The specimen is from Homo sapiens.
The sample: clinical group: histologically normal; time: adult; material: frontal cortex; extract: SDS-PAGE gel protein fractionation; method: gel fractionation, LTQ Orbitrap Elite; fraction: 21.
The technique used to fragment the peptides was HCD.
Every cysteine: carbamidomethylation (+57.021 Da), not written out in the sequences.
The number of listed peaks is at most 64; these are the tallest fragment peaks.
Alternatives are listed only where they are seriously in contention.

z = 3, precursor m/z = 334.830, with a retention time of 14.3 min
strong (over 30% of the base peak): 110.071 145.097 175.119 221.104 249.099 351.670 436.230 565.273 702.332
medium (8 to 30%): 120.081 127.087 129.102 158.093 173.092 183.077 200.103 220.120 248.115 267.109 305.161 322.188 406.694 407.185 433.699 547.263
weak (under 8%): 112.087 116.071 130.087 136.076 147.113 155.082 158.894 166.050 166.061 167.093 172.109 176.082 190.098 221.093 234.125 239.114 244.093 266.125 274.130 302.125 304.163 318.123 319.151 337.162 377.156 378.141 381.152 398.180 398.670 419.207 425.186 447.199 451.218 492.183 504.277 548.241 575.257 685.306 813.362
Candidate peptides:
  TAQHENFR 99%
Mods: none
Chemical formula: C42H63N15O14
Bonds covered: 7 of 7
Protein: Ubiquitin carboxyl-terminal hydrolase isozyme L1 (UCHL1, P09936)
Position in protein: 56-63
Organism: Homo sapiens
Precursor neutral mass: 1001.468 Da
Order taken from the database: none
Peak assignments:
110.071	H immonium
112.087	R-NH3 immonium
120.081	F immonium
145.097	a2
155.082	b2-H2O
158.093	y1-NH3
172.109	int(AQ-CO)
173.092	b2
175.119	y1
200.103	int(AQ)
239.114	int(HE-CO)
244.093	int(EN)
249.099	int(HE-H2O)
266.125	int(QH)
267.109	int(HE)
305.161	y2-NH3
322.188	y2
337.162	int(AQH)
351.670	y5^2
381.152	int(HEN)
406.694	y6-H2O^2
407.185	y6-NH3^2
419.207	y3-NH3
436.230	y3
451.218	y7^2
547.263	y4-H2O
565.273	y4
685.306	y5-NH3
702.332	y5
813.362	y6-NH3